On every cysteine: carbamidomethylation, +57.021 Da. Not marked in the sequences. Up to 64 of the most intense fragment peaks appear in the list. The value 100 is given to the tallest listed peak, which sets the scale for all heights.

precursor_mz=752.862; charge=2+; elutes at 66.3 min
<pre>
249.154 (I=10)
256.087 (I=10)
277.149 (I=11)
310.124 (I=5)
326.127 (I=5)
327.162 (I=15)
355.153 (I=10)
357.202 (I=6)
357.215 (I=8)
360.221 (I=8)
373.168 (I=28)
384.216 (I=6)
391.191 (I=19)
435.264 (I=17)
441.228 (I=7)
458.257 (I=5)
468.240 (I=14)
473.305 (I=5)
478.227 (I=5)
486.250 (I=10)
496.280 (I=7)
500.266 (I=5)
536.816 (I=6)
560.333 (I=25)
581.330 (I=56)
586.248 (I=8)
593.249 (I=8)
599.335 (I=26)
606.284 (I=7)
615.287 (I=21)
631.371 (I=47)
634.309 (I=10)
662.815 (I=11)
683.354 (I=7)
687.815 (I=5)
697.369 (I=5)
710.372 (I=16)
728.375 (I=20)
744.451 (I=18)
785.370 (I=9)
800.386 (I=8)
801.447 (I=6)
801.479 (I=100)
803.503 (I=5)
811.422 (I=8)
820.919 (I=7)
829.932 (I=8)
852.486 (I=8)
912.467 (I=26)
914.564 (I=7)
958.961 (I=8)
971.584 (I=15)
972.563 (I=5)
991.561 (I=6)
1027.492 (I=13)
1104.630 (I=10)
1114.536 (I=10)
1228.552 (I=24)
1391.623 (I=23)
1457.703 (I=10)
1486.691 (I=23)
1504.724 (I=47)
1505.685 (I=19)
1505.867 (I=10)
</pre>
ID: LYNSDCGIFLFR
Confidence: 0.90
Other candidates: none
Modifications: only the fixed ones
Molecular formula: C69H101N17O19S
Monoisotopic mass: 1503.7180 Da
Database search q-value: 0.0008
Labelled peaks:
  249.154 a2
  277.149 b2
  391.191 b3
  435.264 y3
  478.227 b4
  593.249 b5
  606.284 y10-NH3++
  687.815 y11-NH3++
  912.467 y7
  1027.492 y8
  1114.536 y9
  1228.552 y10
  1391.623 y11
Apparently also in the isolation window: EGSVIIEPTSGNTGIGLASIAAAK, charge 3, m/z 752.73; its peaks: y4 360.221, b4 373.168, y5 473.305, b5 486.250, y6 560.333, b6 599.335, y7 631.371, b7 728.375, y8 744.451, y9 801.479

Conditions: Protease for the digest: trypsin.